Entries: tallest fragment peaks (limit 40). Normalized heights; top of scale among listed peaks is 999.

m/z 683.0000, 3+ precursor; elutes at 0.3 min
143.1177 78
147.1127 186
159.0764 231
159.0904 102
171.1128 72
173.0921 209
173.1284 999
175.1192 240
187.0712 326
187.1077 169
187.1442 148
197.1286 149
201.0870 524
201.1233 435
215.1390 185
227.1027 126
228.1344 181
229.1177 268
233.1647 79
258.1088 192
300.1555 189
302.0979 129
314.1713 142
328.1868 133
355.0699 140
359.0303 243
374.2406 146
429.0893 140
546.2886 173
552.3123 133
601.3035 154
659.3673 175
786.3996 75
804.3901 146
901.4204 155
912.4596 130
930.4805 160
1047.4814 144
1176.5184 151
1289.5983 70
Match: VEVVTPEESM(+15.99)GDVIGDLNK - 0.90
Mods: oxidation on M10
Elemental formula: C86H143N21O34S
Calculated monoisotopic mass: 2045.9827 Da
Precursor error: -2.2 ppm
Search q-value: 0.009
Observed mass: 2045.978 Da
Order not fixed by the main ion series: V1-E2, V4-M10, G11-V13, G15-D16, L17-N18
Peak assignments: 147.11 y1, 374.24 y3, 546.29 y5, 659.37 y6, 930.48 y9, 229.12 b2, 328.19 b3, 901.42 y17-NH3^2, 201.12 a2

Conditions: The study examines diurnal variation of the mouse fecal metaproteome. Feces were collected at several time points of the day (T1–T3) on several days (D1–D3), apparently from several mice, and analysed by shotgun proteomics. Sample conditions: organism: Mus musculus; material: feces. Proteins were digested with trypsin. Instrument = Q Exactive.